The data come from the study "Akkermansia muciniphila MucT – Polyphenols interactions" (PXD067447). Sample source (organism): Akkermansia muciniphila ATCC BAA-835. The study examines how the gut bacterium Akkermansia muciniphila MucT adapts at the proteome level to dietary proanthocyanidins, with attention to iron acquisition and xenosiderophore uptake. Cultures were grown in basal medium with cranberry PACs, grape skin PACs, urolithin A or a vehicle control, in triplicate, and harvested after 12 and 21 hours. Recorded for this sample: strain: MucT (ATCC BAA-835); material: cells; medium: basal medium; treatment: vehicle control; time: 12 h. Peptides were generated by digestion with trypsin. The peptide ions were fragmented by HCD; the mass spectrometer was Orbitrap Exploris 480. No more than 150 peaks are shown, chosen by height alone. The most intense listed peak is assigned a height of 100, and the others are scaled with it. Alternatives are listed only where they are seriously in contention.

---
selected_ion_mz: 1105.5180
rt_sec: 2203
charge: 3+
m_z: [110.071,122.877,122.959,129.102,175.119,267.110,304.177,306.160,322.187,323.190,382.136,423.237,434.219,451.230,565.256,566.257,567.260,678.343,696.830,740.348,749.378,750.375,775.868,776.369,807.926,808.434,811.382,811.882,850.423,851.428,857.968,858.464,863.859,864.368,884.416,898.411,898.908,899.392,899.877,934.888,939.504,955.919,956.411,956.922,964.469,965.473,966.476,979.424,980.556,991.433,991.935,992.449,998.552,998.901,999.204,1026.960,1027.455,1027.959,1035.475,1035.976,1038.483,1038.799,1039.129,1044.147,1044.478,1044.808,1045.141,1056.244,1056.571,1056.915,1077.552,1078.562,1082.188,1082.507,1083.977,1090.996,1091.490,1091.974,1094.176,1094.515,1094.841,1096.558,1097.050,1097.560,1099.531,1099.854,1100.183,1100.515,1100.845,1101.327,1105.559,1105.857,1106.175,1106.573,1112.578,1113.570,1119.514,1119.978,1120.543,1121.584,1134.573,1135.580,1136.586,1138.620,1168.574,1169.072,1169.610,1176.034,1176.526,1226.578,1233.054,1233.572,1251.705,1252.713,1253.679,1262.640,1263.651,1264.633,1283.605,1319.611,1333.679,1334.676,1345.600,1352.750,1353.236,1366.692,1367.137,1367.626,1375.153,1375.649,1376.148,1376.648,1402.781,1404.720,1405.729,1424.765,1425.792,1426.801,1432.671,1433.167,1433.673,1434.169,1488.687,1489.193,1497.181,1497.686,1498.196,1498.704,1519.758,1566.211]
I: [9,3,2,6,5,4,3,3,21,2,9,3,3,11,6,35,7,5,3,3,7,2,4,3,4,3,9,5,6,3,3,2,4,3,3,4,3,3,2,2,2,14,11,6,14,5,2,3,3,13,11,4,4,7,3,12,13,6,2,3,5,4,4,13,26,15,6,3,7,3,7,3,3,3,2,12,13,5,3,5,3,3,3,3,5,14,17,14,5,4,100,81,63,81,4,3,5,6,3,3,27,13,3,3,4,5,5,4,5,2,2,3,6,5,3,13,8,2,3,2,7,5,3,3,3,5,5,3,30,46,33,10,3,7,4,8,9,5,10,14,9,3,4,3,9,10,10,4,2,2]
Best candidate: ALHEDPSNDRGSLSAAC[Propionamide]DAAQGLNTALMQMR
How sure: highly likely
Modified residues: propionamide on C17 | Monoisotopic mass: 3313.5238 Da | Precursor mass error: +2.5 ppm | Bond coverage: 23 of 30 | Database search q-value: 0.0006 | Organism: Akkermansia muciniphila
Explained peaks: imm(H) 110.071; y1 175.119; internal HE 267.110; b3-H2O 304.177; y2 306.160; b3 322.187; b3 M+1 323.190; internal HED 382.136; a4 423.237; y3 434.219; b4 451.230; y4 565.256; b5 566.257; b5 M+1 567.260; y5 678.343; b13(2+) 696.830; b14(2+) 740.348; y6 749.378; y6 M+1 750.375; b15(2+) 775.868; b15(2+) M+1 776.369; b16(2+) 811.382; b16(2+) M+1 811.882; y7 850.423; y7 M+1 851.428; b17(2+) 898.411; b17(2+) M+1 898.908; b18(2+) 955.919; y8 964.469; y8 M+1 965.473; y8 M+2 966.476; b9 979.424; b19(2+) 991.433; b19(2+) M+1 991.935; b20(2+) 1026.960; b20(2+) M+1 1027.455; b20(2+) M+2 1027.959; y29(3+) 1044.147; y29(3+) M+1 1044.478; y29(3+) M+2 1044.808; y29(3+) M+3 1045.141; y9 1077.552; y9 M+1 1078.562; b21(2+) 1090.996; b21(2+) M+1 1091.490; precursor-H2O(3+) 1099.531; precursor-NH3(3+) 1099.854; precursor-NH3(3+) M+1 1100.183; precursor-NH3(3+) M+2 1100.515; precursor-NH3(3+) M+3 1100.845; b22(2+) 1119.514; y10 1134.573; y10 M+1 1135.580; y10 M+2 1136.586; y22(2+) 1168.574; y22(2+) M+1 1169.072; b23(2+) 1176.034; b23(2+) M+1 1176.526; b24(2+) 1233.054; y11 1262.640; y11 M+1 1263.651; b25(2+) 1283.605; y12 1333.679; y12 M+1 1334.676; b27-NH3(2+) 1367.137; y26(2+) 1375.153; y26(2+) M+1 1375.649; y26(2+) M+2 1376.148; y26(2+) M+3 1376.648; y13 1404.720; y13 M+1 1405.729; y27(2+) 1432.671; y27(2+) M+1 1433.167; y27(2+) M+2 1433.673; y27(2+) M+3 1434.169; y28-NH3(2+) 1488.687; y28-NH3(2+) M+1 1489.193; y28(2+) 1497.181; y28(2+) M+1 1497.686; y28(2+) M+2 1498.196; y28(2+) M+3 1498.704; y14 1519.758